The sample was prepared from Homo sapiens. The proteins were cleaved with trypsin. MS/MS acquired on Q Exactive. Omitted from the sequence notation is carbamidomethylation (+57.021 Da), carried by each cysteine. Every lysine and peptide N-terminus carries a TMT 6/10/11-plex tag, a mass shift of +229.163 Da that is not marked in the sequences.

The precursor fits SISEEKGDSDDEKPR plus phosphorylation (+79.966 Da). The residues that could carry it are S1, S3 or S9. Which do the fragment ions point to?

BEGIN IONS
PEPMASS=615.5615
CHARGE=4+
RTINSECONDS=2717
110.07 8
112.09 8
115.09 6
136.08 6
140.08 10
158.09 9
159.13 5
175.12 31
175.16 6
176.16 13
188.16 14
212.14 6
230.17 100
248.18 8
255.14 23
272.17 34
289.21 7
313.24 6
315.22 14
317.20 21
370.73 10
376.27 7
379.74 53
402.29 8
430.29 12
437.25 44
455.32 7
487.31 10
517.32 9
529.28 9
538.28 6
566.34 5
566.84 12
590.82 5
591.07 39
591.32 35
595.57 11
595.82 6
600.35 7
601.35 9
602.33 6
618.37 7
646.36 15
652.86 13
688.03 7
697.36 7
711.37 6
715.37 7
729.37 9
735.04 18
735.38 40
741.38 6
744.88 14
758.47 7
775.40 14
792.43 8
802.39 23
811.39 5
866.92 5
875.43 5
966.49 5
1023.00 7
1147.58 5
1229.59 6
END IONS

S9 is the modified position, so the peptide reads SISEEKGDS[+79.9663]DDEKPR. A modification at S9 accounts for b4 at 646.36, b8^2 at 652.86 and b5 at 775.40, whereas one at S3 does not. Judged by b1 at 317.20, b4 at 646.36 and b5 at 775.40, the fit is to S9 and not to S1.

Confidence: 99%
Peaks accounted for:
112.09	Imm-R-NH3
158.09	y1-NH3
175.12	y1
230.17	whole tag
255.14	y2-NH3
272.17	y2
289.21	a1
315.22	y3^2
317.20	b1
370.73	y4-H2O^2
379.74	y4^2
402.29	a2
430.29	b2
437.25	y5^2
455.32	KP internal
487.31	EK internal
517.32	b3
529.28	y7-H3PO4^2
566.84	b6^2
591.07	parent-H3PO4^4
591.32	parent-H3PO4^4 13C
602.33	DEK internal
618.37	a4
646.36	b4
652.86	b8^2
744.88	b10-H3PO4^2
758.47	y4
775.40	b5
802.39	b11-H3PO4^2
866.92	b12-H3PO4^2
966.49	y13-H3PO4^2
1229.59	y9-H3PO4